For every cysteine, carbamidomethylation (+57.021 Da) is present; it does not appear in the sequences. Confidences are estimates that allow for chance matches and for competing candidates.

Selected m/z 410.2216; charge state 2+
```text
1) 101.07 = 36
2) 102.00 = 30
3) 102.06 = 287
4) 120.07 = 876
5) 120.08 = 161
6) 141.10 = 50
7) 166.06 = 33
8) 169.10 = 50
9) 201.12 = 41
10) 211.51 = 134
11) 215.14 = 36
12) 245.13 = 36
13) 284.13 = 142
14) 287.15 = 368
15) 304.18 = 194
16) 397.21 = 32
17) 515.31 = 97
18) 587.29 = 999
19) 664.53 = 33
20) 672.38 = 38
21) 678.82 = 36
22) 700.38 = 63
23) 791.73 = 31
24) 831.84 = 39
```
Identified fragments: 120.07 is y1 +T | 304.18 is b2 +FR | 587.29 is b5 +PAD | 700.38 is b6 +L | 102.06 is y1-H2O | 215.14 is y2-H2O | 287.15 is b2-NH3 | 672.38 is a6 | 141.10 is int PA-CO | 169.10 is int PA | 284.13 is int PAD | 120.08 is Imm-F
Best candidate: FRPADLT
Estimated confidence: 0.90
Mods: none; Chemical formula: C37H58N10O11; Calculated monoisotopic mass: 818.4287 Da; Intensity explained: 85%; Cleavages seen: 3 of 6; Protein match: Antitoxin (stbD, Q0K6C0); Species: Cupriavidus necator; Observed mass: 818.429 Da

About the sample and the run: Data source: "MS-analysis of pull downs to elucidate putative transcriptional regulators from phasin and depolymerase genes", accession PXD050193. organism=Cupriavidus necator H16. Enzyme used for proteolysis: trypsin. Mass spectrometer used: Q Exactive HF. Fragments with a clear isotope pattern were recalculated as singly charged ions.